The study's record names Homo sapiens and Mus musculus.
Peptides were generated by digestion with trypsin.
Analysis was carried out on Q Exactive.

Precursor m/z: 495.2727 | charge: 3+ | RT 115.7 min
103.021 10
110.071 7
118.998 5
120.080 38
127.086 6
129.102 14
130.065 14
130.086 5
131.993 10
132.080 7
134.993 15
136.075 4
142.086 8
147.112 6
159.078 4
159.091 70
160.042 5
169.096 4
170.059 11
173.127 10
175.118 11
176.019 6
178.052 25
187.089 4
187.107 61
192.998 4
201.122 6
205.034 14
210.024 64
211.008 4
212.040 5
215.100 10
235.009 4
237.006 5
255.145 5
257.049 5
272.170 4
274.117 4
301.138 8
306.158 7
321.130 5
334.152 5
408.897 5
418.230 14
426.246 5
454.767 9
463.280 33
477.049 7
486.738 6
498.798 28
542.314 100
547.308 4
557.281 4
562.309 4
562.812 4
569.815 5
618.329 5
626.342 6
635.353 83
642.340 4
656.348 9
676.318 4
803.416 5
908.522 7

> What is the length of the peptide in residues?
The peptide is 13 residues long.

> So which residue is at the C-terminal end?
Arginine, i.e. R.

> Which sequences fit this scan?
DVWSAPSSLRLPR
Probability correct: 0.99

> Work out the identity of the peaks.
175.12 (y1), 272.17 (y2), 463.28 (y8 2+), 498.80 (y9 2+), 542.31 (y10 2+), 635.35 (y11 2+), 215.10 (b2), 255.15 (y2-NH3), 908.52 (y8-NH3), 454.77 (y8-NH3 2+), 626.34 (y11-H2O 2+), 187.11 (a2), 169.10 (internal-AP), 173.13 (internal-SL-CO), 201.12 (internal-SL), 274.12 (internal-WS), 159.09 (immonium W)